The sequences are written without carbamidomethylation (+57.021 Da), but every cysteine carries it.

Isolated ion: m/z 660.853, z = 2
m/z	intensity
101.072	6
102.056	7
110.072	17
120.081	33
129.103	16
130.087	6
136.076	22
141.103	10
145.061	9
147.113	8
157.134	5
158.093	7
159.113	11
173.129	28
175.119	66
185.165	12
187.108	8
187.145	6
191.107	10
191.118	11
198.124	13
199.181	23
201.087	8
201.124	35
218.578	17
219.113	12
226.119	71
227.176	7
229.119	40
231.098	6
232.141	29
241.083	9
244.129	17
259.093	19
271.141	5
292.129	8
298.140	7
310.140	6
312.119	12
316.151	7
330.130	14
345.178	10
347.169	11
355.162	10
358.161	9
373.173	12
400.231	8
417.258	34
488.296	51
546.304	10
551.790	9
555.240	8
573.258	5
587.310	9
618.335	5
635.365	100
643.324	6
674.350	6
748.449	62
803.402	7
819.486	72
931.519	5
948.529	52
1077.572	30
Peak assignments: 102.056 imm. E, 120.081 imm. F, 145.061 b2, 158.093 y1-NH3, 159.113 internal SV-CO, 175.119 y1, 187.108 internal SV, 191.118 internal FA-CO, 201.087 internal EA, 201.124 internal VE-CO, 219.113 internal FA, 226.119 b3-H2O, 229.119 internal VE, 231.098 internal EE-CO, 241.083 internal EE-H2O, 244.129 b3, 259.093 internal EE, 298.140 internal SVE-H2O, 312.119 internal EEA-H2O, 316.151 internal SVE, 330.130 internal EEA, 345.178 a4, 355.162 b4-H2O, 358.161 internal VEE, 373.173 b4, 400.231 y2-NH3, 417.258 y2, 488.296 y3, 555.240 b6-H2O, 573.258 b6, 618.335 y4-NH3, 635.365 y4, 748.449 y5, 819.486 y6, 948.529 y7, 1077.572 y8
Best candidate: GSVEEALFAK(gg)R
Confidence in the match: confident
PTMs: a diglycine remnant of ubiquitin on K10; Calculated mass: 1319.6834 Da; Share of listed intensity explained: 73%; Precursor neutral mass: 1319.691 Da; Residues whose order the peaks leave open: G1-S2

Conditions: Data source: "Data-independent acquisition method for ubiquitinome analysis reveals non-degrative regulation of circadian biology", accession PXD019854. The origin of the sample is Homo sapiens. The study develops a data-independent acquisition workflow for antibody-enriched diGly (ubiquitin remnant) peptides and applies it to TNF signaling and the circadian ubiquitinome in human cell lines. Lysis in SDC buffer, reduction/alkylation, trypsin/LysC digestion; basic reversed-phase fractionation into 96 fractions concatenated into pools; K-ε-GG antibody diGly enrichment; nanoLC (50 cm C18) on Q Exactive HF-X, DDA Top12 HCD for library. Sample details: strain: U2OS; material: cells; treatment: MG132 (proteasome inhibitor); dose: 10 µM; time: 4 h; medium: DMEM with 10% fetal bovine serum; extract: diGly (K-ε-GG) antibody enrichment; fraction: pool P2. Peptides were generated by digestion with trypsin. MS2 fragmentation method: HCD.